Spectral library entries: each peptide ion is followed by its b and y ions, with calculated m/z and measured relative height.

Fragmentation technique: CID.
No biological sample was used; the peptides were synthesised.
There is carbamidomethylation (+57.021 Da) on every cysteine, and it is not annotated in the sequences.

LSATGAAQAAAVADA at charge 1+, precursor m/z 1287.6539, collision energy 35
- 501.267 -> 1 b6
- 572.304 -> 1 b7
- 700.362 -> 5 b8
- 716.357 -> 5 y8
- 771.400 -> 13 b9
- 787.394 -> 3 y9
- 842.437 -> 17 b10
- 858.432 -> 1 y10
- 913.474 -> 27 b11
- 915.453 -> 5 y11
- 1012.542 -> 100 b12
- 1016.501 -> 5 y12
- 1083.579 -> 47 b13
- 1087.538 -> 5 y13
- 1174.570 -> 1 y14
- 1198.606 -> 79 b14

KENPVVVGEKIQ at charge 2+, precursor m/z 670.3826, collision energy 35
- 258.145 -> 6 b2
- 260.160 -> 15 y2
- 334.192 -> 1 b6++
- 337.198 -> 4 y6++
- 372.188 -> 13 b3
- 386.732 -> 1 y7++
- 388.255 -> 14 y3
- 412.237 -> 1 b8++
- 436.266 -> 1 y8++
- 469.241 -> 1 b4
- 476.759 -> 1 b9++
- 484.792 -> 4 y9++
- 517.298 -> 6 y4
- 540.806 -> 6 b10++
- 541.814 -> 5 y10++
- 568.309 -> 17 b5
- 574.320 -> 82 y5
- 597.348 -> 100 b11++
- 606.335 -> 5 y11++
- 667.377 -> 1 b6
- 673.388 -> 26 y6
- 766.446 -> 85 b7
- 772.456 -> 35 y7
- 823.467 -> 13 b8
- 871.525 -> 6 y8
- 952.510 -> 43 b9
- 968.578 -> 51 y9
- 1080.605 -> 49 b10
- 1082.620 -> 26 y10
- 1193.689 -> 20 b11
- 1211.663 -> 21 y11

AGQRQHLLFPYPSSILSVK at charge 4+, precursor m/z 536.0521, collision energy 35
- 167.110 -> 1 y3++
- 207.116 -> 1 b4++
- 246.181 -> 1 y2
- 257.124 -> 1 b3
- 264.481 -> 1 b7+++
- 271.146 -> 1 b5++
- 280.194 -> 1 y5++
- 302.175 -> 1 b8+++
- 323.710 -> 1 y6++
- 333.213 -> 2 y3
- 339.675 -> 2 b6++
- 351.198 -> 1 b9+++
- 367.226 -> 1 y7++
- 383.549 -> 23 b10+++
- 396.217 -> 6 b7++
- 413.226 -> 1 b4
- 415.753 -> 32 y8++
- 437.903 -> 8 b11+++
- 446.297 -> 6 y4
- 452.759 -> 4 b8++
- 470.254 -> 4 b12+++
- 497.284 -> 1 y9++
- 499.265 -> 9 b13+++
- 526.293 -> 100 b9++
- 528.276 -> 2 b14+++
- 541.284 -> 1 b5
- 559.381 -> 5 y5
- 565.970 -> 3 b15+++
- 574.820 -> 27 b10++
- 576.994 -> 1 y15+++
- 603.665 -> 3 b16+++
- 619.345 -> 2 y11++
- 629.028 -> 1 y16+++
- 632.676 -> 5 b17+++
- 646.413 -> 7 y6
- 656.352 -> 92 b11++
- 665.699 -> 4 b18+++
- 675.887 -> 2 y12++
- 678.343 -> 2 b6
- 690.721 -> 3 y18+++
- 704.878 -> 1 b12++
- 732.429 -> 1 y13++
- 733.445 -> 5 y7
- 748.394 -> 2 b13++
- 791.910 -> 1 b14++
- 830.498 -> 15 y8
- 848.452 -> 1 b15++
- 904.511 -> 1 b8
- 904.994 -> 1 b16++
- 948.510 -> 1 b17++
- 993.562 -> 1 y9
- 1051.580 -> 1 b9
- 1090.614 -> 1 y10

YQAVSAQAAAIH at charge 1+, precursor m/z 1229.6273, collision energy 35
- 340.198 -> 1 y3
- 363.166 -> 2 b3
- 411.235 -> 16 y4
- 462.235 -> 5 b4
- 482.272 -> 33 y5
- 549.267 -> 2 b5
- 610.331 -> 9 y6
- 620.304 -> 5 b6
- 681.368 -> 9 y7
- 748.362 -> 7 b7
- 768.400 -> 23 y8
- 819.400 -> 17 b8
- 867.468 -> 11 y9
- 890.437 -> 35 b9
- 938.505 -> 19 y10
- 961.474 -> 89 b10
- 1066.564 -> 1 y11
- 1074.558 -> 100 b11

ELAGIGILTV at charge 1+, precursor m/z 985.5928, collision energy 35
- 314.171 -> 2 b3
- 332.218 -> 1 y3
- 371.193 -> 2 b4
- 445.302 -> 2 y4
- 484.277 -> 14 b5
- 502.324 -> 7 y5
- 541.298 -> 14 b6
- 615.408 -> 5 y6
- 654.382 -> 72 b7
- 672.429 -> 18 y7
- 743.466 -> 13 y8
- 767.466 -> 76 b8
- 856.550 -> 2 y9
- 868.514 -> 100 b9

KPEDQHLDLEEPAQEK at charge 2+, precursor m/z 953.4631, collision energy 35
- 276.155 -> 1 y2
- 355.198 -> 5 b3
- 404.214 -> 4 y3
- 470.225 -> 24 b4
- 472.240 -> 1 y8++
- 475.251 -> 7 y4
- 482.230 -> 1 b8++
- 529.754 -> 1 y9++
- 572.304 -> 93 y5
- 586.296 -> 1 y10++
- 598.283 -> 6 b5
- 603.293 -> 1 b10++
- 654.825 -> 2 y11++
- 667.815 -> 1 b11++
- 701.346 -> 29 y6
- 716.341 -> 1 b12++
- 718.854 -> 5 y12++
- 735.342 -> 13 b6
- 751.860 -> 6 b13++
- 776.368 -> 9 y13++
- 815.889 -> 23 b14++
- 830.389 -> 30 y7
- 840.889 -> 38 y14++
- 848.426 -> 26 b7
- 880.410 -> 54 b15++
- 889.416 -> 73 y15++
- 943.473 -> 55 y8
- 963.453 -> 30 b8
- 1058.500 -> 44 y9
- 1076.537 -> 15 b9
- 1171.584 -> 29 y10
- 1205.580 -> 45 b10
- 1308.643 -> 24 y11
- 1334.622 -> 100 b11
- 1431.675 -> 2 b12
- 1436.702 -> 23 y12
- 1502.712 -> 10 b13
- 1551.729 -> 18 y13
- 1630.771 -> 8 b14
- 1680.771 -> 8 y14
- 1759.813 -> 2 b15
- 1777.824 -> 1 y15

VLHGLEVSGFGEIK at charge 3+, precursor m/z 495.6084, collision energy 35
- 147.113 -> 2 y1
- 195.123 -> 1 y3++
- 213.160 -> 1 b2
- 260.197 -> 14 y2
- 297.168 -> 8 y5++
- 325.187 -> 20 b6++
- 325.679 -> 20 y6++
- 350.219 -> 2 b3
- 369.195 -> 70 y7++
- 374.721 -> 41 b7++
- 389.239 -> 2 y3
- 407.240 -> 1 b4
- 418.237 -> 42 b8++
- 418.729 -> 44 y8++
- 446.261 -> 68 y4
- 520.282 -> 24 b10++
- 520.324 -> 24 b5
- 539.793 -> 1 y10++
- 548.793 -> 2 b11++
- 568.303 -> 1 y11++
- 593.329 -> 44 y5
- 613.314 -> 19 b12++
- 636.833 -> 2 y12++
- 649.367 -> 49 b6
- 650.351 -> 100 y6
- 669.856 -> 9 b13++
- 693.375 -> 1 y13++
- 737.383 -> 72 y7
- 748.435 -> 49 b7
- 835.467 -> 9 b8
- 836.451 -> 8 y8
- 892.489 -> 7 b9
- 965.494 -> 1 y9
- 1039.557 -> 1 b10
- 1078.578 -> 1 y10
- 1096.579 -> 1 b11
- 1225.621 -> 1 b12

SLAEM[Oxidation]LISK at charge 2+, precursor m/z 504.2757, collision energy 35
- 147.113 -> 1 y1
- 201.123 -> 24 b2
- 230.660 -> 1 y4++
- 234.145 -> 19 y2
- 272.160 -> 4 b3
- 304.178 -> 1 y5++
- 347.229 -> 6 y3
- 401.203 -> 4 b4
- 404.218 -> 18 y7++
- 460.313 -> 7 y4
- 460.760 -> 7 y8++
- 548.238 -> 2 b5
- 607.348 -> 8 y5
- 661.323 -> 7 b6
- 736.391 -> 18 y6
- 774.407 -> 18 b7
- 807.428 -> 100 y7
- 861.439 -> 6 b8
- 920.512 -> 1 y8

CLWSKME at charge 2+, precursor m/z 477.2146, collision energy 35
- 148.060 -> 4 y1
- 274.122 -> 28 b2
- 279.101 -> 5 y2
- 338.168 -> 1 b5++
- 340.657 -> 3 y5++
- 397.199 -> 1 y6++
- 403.688 -> 2 b6++
- 407.196 -> 8 y3
- 460.201 -> 21 b3
- 494.228 -> 30 y4
- 547.233 -> 4 b4
- 675.328 -> 7 b5
- 680.307 -> 100 y5
- 793.391 -> 2 y6
- 806.369 -> 14 b6

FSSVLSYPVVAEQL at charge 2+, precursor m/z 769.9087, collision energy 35
- 235.108 -> 1 b2
- 260.160 -> 4 y2
- 322.140 -> 1 b3
- 389.203 -> 5 y3
- 421.208 -> 3 b4
- 460.240 -> 18 y4
- 534.292 -> 9 b5
- 559.309 -> 16 y5
- 621.324 -> 20 b6
- 658.377 -> 2 y6
- 755.430 -> 100 y7
- 784.388 -> 30 b7
- 881.440 -> 6 b8
- 918.493 -> 42 y8
- 980.509 -> 14 b9
- 1005.525 -> 25 y9
- 1079.577 -> 28 b10
- 1118.609 -> 9 y10
- 1150.614 -> 7 b11
- 1217.678 -> 1 y11
- 1279.657 -> 7 b12
- 1304.710 -> 1 y12
- 1391.742 -> 1 y13
- 1407.715 -> 1 b13

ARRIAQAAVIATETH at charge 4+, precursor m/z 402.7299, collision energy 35
- 129.066 -> 1 y2++
- 156.077 -> 2 y1
- 244.111 -> 2 y4++
- 249.169 -> 1 b4++
- 256.493 -> 1 b7+++
- 257.124 -> 1 y2
- 279.630 -> 4 y5++
- 280.172 -> 4 b8+++
- 313.195 -> 3 b9+++
- 336.172 -> 2 y6++
- 348.717 -> 1 b6++
- 350.889 -> 4 b10+++
- 374.568 -> 12 b11+++
- 384.235 -> 9 b7++
- 384.247 -> 9 b3
- 386.167 -> 3 y3
- 408.251 -> 1 b12+++
- 419.754 -> 25 b8++
- 421.224 -> 2 y8++
- 451.265 -> 1 b13+++
- 460.925 -> 1 y13+++
- 469.288 -> 100 b9++
- 484.948 -> 1 b14+++
- 487.215 -> 7 y4
- 497.331 -> 7 b4
- 520.772 -> 1 y10++
- 525.830 -> 19 b10++
- 556.291 -> 1 y11++
- 558.252 -> 5 y5
- 561.349 -> 6 b11++
- 568.368 -> 1 b5
- 611.873 -> 1 b12++
- 671.336 -> 1 y6
- 676.394 -> 1 b13++
- 696.426 -> 1 b6
- 770.404 -> 1 y7
- 838.501 -> 1 b8
- 937.569 -> 1 b9

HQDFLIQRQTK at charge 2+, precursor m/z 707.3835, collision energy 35
- 248.160 -> 11 y2
- 266.125 -> 24 b2
- 321.156 -> 1 b5++
- 376.219 -> 4 y3
- 377.698 -> 1 b6++
- 381.152 -> 37 b3
- 387.235 -> 2 y6++
- 441.727 -> 1 b7++
- 517.311 -> 15 y8++
- 519.778 -> 5 b8++
- 528.220 -> 13 b4
- 532.320 -> 25 y4
- 574.825 -> 9 y9++
- 583.807 -> 27 b9++
- 634.331 -> 65 b10++
- 638.854 -> 99 y10++
- 641.304 -> 22 b5
- 660.379 -> 39 y5
- 754.388 -> 25 b6
- 773.463 -> 35 y6
- 882.447 -> 15 b7
- 886.547 -> 23 y7
- 1033.615 -> 100 y8
- 1038.548 -> 12 b8
- 1148.642 -> 97 y9
- 1166.607 -> 7 b9
- 1267.654 -> 3 b10
- 1276.701 -> 16 y10

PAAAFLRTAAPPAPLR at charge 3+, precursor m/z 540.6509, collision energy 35
- 169.097 -> 5 b2
- 175.119 -> 2 y1
- 228.650 -> 1 y4++
- 240.134 -> 5 b3
- 277.176 -> 4 y5++
- 288.203 -> 1 y2
- 311.171 -> 4 b4
- 325.703 -> 66 y6++
- 361.221 -> 3 y7++
- 364.216 -> 4 b7++
- 385.256 -> 4 y3
- 414.740 -> 6 b8++
- 450.259 -> 21 b9++
- 456.293 -> 3 y4
- 458.240 -> 3 b5
- 485.777 -> 42 b10++
- 525.314 -> 8 y10++
- 534.303 -> 8 b11++
- 553.346 -> 29 y5
- 571.324 -> 1 b6
- 581.856 -> 14 y11++
- 582.830 -> 4 b12++
- 618.348 -> 2 b13++
- 650.398 -> 38 y6
- 655.391 -> 29 y12++
- 666.875 -> 1 b14++
- 690.909 -> 26 y13++
- 721.436 -> 7 y7
- 723.417 -> 4 b15++
- 726.428 -> 100 y14++
- 727.425 -> 20 b7
- 761.946 -> 33 y15++
- 792.473 -> 4 y8
- 828.473 -> 1 b8
- 893.520 -> 1 y9
- 899.510 -> 4 b9
- 970.547 -> 29 b10
- 1067.600 -> 1 b11
- 1164.652 -> 1 b12

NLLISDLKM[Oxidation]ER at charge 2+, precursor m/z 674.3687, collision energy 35
- 228.134 -> 16 b2
- 304.162 -> 2 y2
- 341.218 -> 72 b3
- 346.692 -> 1 y5++
- 404.205 -> 1 y6++
- 447.721 -> 8 y7++
- 449.274 -> 1 b8++
- 451.197 -> 16 y3
- 454.302 -> 10 b4
- 504.263 -> 10 y8++
- 522.792 -> 1 b9++
- 541.334 -> 3 b5
- 560.805 -> 61 y9++
- 579.292 -> 17 y4
- 617.347 -> 8 y10++
- 656.361 -> 14 b6
- 692.376 -> 26 y5
- 769.445 -> 5 b7
- 807.403 -> 22 y6
- 894.435 -> 100 y7
- 897.540 -> 3 b8
- 1007.519 -> 70 y8
- 1044.576 -> 1 b9
- 1120.603 -> 23 y9
- 1173.618 -> 6 b10
- 1233.687 -> 1 y10